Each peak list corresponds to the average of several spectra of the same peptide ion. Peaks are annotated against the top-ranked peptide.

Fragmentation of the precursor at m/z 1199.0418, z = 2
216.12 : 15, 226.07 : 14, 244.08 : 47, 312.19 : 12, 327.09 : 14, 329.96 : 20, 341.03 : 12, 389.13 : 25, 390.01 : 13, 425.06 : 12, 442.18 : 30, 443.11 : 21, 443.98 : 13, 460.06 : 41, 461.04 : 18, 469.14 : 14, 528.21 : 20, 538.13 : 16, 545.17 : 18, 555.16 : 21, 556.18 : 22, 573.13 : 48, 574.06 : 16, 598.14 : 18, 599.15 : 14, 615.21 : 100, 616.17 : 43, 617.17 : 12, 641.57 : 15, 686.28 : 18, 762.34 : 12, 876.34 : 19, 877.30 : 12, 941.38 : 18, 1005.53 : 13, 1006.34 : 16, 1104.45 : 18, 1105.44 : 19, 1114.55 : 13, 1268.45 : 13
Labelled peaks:
m/z 389.13: y3 +NQK
m/z 615.21: y5 +PE
m/z 762.34: y6 +M(ox)
m/z 877.30: y7 +N(deam)
m/z 1006.34: y8 +E
m/z 1105.44: y9 +V
m/z 1268.45: y10 +Y
m/z 244.08: b2 +NE
m/z 460.06: b4 +TD
m/z 573.13: b5 +L
m/z 686.28: b6 +I
m/z 598.14: y5-NH3
m/z 226.07: b2-H2O
m/z 327.09: b3-H2O
m/z 442.18: b4-H2O
m/z 555.16: b5-H2O
m/z 556.18: b5-NH3
m/z 216.12: a2
m/z 545.17: a5
m/z 574.06: b5 iso1
m/z 616.17: y5 iso1
What it could be:
1. NETDLISLDQYVEN(deam)M(ox)PENQK, 0.80
2. NETDLISLDQ(deam)YVENM(ox)PENQK, 0.10
3. NETDLISLDQYVENM(ox)PENQ(deam)K, 0.05
Too few site-determining ions to place the modification firmly.

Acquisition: Sample source (organism): Zea mays. Fragmentation was done with HCD. The fragment scans are low resolution (about ±0.5 m/z).